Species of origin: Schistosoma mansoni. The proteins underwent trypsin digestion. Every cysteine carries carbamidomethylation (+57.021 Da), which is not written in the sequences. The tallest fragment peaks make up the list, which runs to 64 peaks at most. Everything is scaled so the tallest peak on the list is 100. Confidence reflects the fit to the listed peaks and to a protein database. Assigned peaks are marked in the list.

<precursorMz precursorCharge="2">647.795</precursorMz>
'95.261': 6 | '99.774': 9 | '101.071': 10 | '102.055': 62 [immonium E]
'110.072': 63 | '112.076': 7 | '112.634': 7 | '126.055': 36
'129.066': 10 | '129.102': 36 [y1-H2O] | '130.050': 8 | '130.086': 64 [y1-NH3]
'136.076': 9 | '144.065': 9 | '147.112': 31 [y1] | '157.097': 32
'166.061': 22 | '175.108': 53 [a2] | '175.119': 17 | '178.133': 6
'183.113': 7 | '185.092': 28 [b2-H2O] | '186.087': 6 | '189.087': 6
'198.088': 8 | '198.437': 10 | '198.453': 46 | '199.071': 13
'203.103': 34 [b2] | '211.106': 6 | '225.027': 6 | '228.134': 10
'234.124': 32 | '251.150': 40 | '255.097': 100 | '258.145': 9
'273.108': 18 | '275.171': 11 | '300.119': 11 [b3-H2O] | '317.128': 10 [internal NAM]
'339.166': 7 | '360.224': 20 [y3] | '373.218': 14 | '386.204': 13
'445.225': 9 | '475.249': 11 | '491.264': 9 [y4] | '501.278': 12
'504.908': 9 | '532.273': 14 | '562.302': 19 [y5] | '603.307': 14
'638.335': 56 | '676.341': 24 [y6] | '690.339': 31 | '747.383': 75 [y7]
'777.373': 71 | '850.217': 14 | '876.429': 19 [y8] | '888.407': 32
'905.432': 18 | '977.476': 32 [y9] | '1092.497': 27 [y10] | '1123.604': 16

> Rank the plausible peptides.
TTDTEANAMNVK
Conf.: fairly confident

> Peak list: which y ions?
y1, y3, y4, y5, y6, y7, y8, y9 and y10.

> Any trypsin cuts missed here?
No, none.

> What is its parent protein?
HECT-type E3 ubiquitin transferase (A0A3Q0KSC8), residues 1282 to 1293.